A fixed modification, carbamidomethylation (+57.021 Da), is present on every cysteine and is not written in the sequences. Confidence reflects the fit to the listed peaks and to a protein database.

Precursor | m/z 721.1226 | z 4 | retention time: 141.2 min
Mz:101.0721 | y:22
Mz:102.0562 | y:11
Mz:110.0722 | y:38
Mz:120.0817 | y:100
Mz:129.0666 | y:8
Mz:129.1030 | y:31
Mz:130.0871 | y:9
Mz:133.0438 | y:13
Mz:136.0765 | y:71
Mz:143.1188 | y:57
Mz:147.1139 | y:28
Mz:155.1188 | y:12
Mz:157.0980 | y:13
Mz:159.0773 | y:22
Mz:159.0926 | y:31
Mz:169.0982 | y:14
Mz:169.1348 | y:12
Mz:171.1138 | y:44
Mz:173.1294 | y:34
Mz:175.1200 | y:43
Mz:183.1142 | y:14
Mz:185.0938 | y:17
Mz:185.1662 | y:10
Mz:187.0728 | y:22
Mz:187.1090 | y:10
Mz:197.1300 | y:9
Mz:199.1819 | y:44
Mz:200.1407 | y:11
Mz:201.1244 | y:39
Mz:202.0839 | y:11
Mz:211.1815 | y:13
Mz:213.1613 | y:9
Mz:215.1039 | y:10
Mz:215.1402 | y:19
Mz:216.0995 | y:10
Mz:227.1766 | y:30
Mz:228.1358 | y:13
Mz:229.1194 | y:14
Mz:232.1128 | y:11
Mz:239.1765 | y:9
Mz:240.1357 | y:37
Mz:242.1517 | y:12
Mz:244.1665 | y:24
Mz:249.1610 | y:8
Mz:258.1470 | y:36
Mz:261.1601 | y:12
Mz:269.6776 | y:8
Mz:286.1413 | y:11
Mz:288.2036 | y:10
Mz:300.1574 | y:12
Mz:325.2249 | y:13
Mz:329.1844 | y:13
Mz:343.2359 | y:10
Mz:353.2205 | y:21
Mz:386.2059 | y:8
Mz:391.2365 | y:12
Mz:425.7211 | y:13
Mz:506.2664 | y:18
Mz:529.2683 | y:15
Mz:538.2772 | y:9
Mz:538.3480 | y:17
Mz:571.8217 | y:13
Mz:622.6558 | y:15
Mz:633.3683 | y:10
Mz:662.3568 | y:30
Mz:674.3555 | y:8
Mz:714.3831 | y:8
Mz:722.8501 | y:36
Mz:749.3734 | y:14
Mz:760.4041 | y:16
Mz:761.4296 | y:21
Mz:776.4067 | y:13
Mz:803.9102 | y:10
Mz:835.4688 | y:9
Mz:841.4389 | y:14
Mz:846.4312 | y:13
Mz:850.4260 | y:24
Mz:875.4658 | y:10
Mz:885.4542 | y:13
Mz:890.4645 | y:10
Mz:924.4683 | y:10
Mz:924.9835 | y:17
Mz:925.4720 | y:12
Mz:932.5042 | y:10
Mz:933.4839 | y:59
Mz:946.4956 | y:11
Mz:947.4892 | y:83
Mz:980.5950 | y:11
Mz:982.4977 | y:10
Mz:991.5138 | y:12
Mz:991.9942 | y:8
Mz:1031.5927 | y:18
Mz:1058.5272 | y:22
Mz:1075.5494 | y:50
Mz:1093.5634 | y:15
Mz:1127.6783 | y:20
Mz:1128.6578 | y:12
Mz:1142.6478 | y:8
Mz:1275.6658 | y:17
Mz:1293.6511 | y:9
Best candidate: ILTGSCVGLDPSTDNSHFTDLLHLIR, probability 90%
Modified residues: only the fixed ones
Elemental formula: C125H201N35O41S
Precursor mass error: +6.0 ppm
Backbone bonds with an ion: 7 of 25
Taxon: Candida albicans
Fragment assignments: {"imm(H)": 110.0722, "imm(F)": 120.0817, "imm(C(cam))": 133.0438, "y1": 175.1200, "a2": 199.1819, "b2": 227.1766, "y4 2+": 269.6776, "GLD internal": 286.1413, "y2": 288.2036, "y4": 538.3480, "y16 3+": 622.6558, "y14 2+": 841.4389, "y16 2+": 933.4839, "y8": 980.5950}

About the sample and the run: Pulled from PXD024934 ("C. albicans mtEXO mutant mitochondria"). In terms of species, the sample is from Candida albicans. Sample conditions: material: isolated mitochondria; extract: FASP trypsin digest. Proteolysis was carried out with trypsin. Fragmentation by HCD; spectra measured on LTQ Orbitrap Elite.